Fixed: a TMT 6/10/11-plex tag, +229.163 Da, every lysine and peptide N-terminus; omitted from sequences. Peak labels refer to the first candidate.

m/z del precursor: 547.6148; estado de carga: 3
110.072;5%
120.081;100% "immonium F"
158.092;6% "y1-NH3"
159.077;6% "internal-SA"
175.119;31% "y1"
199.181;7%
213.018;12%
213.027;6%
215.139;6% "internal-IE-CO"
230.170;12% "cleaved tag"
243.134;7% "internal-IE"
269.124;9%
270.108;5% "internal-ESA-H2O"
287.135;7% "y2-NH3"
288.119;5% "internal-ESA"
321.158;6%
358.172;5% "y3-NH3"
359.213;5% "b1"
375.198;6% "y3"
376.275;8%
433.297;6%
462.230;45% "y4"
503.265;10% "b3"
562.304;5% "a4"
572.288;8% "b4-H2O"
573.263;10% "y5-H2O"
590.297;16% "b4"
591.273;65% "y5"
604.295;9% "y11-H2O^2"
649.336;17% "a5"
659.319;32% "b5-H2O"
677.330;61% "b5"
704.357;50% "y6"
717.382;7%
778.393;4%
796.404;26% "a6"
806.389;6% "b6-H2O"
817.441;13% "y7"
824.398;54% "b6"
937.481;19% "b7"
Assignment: EGSSSFLIESAER
Est. probability: 99%
Modifications: only the fixed ones | Molecular formula: C67[13C]4H114N17[15N]O26 | Mass error: -1.9 ppm | Residues whose order the peaks leave open: G2-S3, A11-E12

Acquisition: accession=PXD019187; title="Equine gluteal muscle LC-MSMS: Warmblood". The analysed material came from Equus caballus. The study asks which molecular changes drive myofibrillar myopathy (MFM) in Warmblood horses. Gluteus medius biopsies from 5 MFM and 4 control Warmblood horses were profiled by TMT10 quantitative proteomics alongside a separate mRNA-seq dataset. Recorded for this sample: strain: Warmblood; material: gluteus medius muscle; mixed groups: myofibrillar myopathy and control horses in one TMT10 set; extract: RIPA buffer protein extract, tryptic peptides. Proteins were cut into peptides with trypsin. The experiment used Q Exactive HF as its mass spectrometer.